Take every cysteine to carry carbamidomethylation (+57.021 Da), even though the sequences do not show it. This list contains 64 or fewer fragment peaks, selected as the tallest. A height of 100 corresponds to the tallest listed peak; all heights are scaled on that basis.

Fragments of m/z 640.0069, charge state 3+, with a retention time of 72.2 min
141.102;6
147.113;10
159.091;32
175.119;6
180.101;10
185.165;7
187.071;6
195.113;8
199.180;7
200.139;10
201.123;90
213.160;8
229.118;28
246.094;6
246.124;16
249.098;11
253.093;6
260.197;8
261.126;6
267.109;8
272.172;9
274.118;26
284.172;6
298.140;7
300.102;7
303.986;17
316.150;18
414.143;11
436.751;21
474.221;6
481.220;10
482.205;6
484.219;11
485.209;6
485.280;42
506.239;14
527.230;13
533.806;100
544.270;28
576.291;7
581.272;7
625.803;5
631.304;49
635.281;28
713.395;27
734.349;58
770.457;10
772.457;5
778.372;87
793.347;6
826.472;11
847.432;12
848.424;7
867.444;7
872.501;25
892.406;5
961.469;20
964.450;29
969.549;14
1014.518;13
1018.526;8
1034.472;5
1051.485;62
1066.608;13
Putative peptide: DHSPQLDVSLLGSSVVHK
Confidence in the match: strong
Alternatives: nothing close
Theoretical neutral mass: 1916.9956 Da
Precursor mass error: +1.7 ppm
Intensity explained: 9%
Backbone bonds with an ion: 6 of 17
Protein's organism: Bos taurus
Observed mass: 1916.999 Da
Order not fixed by the main ion series: D1-H2, S3-D7, V8-L10, G12-V16
Fragment matches:
141.102;6 unknown
147.113;10 y1
159.091;32 unknown
175.119;6 unknown
180.101;10 unknown
185.165;7 unknown
187.071;6 unknown
195.113;8 unknown
199.180;7 unknown
200.139;10 unknown
201.123;90 unknown
213.160;8 unknown
229.118;28 unknown
246.094;6 unknown
246.124;16 unknown
249.098;11 unknown
253.093;6 b2
260.197;8 unknown
261.126;6 unknown
267.109;8 unknown
272.172;9 unknown
274.118;26 b5-H2O(2+)
284.172;6 y2
298.140;7 unknown
300.102;7 unknown
303.986;17 unknown
316.150;18 unknown
414.143;11 unknown
436.751;21 unknown
474.221;6 unknown
481.220;10 b9-H2O(2+)
482.205;6 unknown
484.219;11 unknown
485.209;6 unknown
485.280;42 unknown
506.239;14 unknown
527.230;13 unknown
533.806;100 unknown
544.270;28 unknown
576.291;7 unknown
581.272;7 unknown
625.803;5 unknown
631.304;49 unknown
635.281;28 unknown
713.395;27 y7
734.349;58 unknown
770.457;10 unknown
772.457;5 unknown
778.372;87 unknown
793.347;6 b7
826.472;11 y8
847.432;12 unknown
848.424;7 unknown
867.444;7 unknown
872.501;25 unknown
892.406;5 unknown
961.469;20 unknown
964.450;29 unknown
969.549;14 unknown
1014.518;13 unknown
1018.526;8 unknown
1034.472;5 unknown
1051.485;62 unknown
1066.608;13 unknown
Looks chimeric with: DISWFSPNGEK (2+), giving b2 229.118, b3 316.150, y5 544.270, y6 631.304, y7 778.372, y8 964.450, y9 1051.485

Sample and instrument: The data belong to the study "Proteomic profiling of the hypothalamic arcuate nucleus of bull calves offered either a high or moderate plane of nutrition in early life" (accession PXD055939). Organism: Bos taurus. Tissue homogenised with beads, protein extracted and digested with the PreOmics iST kit; peptides in 3% acetonitrile/0.1% formic acid analysed by label-free nanoLC-MS/MS on an M-Class UPLC coupled to a Q Exactive HF-X; MaxQuant/Andromeda search. The sample: material: hypothalamic arcuate nucleus. Enzymatic digestion was performed using trypsin. The data were collected using HCD fragmentation.